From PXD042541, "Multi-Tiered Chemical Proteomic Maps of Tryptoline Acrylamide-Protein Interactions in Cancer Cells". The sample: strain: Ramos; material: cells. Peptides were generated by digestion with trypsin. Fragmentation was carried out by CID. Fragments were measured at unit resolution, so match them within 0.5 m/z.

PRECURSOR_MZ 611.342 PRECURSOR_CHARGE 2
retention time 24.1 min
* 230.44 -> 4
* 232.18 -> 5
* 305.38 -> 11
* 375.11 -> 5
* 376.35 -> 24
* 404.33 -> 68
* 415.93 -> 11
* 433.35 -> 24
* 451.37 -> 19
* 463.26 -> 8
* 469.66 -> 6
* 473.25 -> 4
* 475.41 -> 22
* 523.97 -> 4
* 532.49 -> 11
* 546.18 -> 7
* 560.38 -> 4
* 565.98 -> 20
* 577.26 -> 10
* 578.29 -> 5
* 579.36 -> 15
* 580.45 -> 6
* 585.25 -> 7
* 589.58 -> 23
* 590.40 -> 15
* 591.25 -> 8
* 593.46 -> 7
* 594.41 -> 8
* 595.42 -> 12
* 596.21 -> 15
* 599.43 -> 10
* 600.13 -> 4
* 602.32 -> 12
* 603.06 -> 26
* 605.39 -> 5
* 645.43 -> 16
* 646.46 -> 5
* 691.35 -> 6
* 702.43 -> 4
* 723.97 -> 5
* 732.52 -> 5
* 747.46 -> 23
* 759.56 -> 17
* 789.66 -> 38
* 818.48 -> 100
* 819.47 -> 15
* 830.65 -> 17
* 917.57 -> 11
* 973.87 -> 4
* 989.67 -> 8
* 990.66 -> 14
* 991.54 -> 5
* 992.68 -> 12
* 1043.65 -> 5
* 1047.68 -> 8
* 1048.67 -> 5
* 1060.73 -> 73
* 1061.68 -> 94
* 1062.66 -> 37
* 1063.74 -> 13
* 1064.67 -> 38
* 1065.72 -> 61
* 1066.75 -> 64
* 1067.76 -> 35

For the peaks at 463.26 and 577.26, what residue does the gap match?
Between the peaks lies a gap of 114.00, matching asparagine (N), for which the residue mass is 114.04.

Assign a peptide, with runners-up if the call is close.
[+304.2071]-VAGINAC[+57.0215]GR (99%)

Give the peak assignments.
232.18	y2
376.35	a1
404.33	b1
463.26	y4
475.41	b2
532.49	b3
560.38	y5-NH3
577.26	y5
602.32	p-H2O 2+
645.43	b4
646.46	b4 isotope
747.46	y7
759.56	b5
818.48	y8
819.47	y8 isotope
830.65	b6
990.66	b7
991.54	b7 isotope
1047.68	b8
1048.67	b8 isotope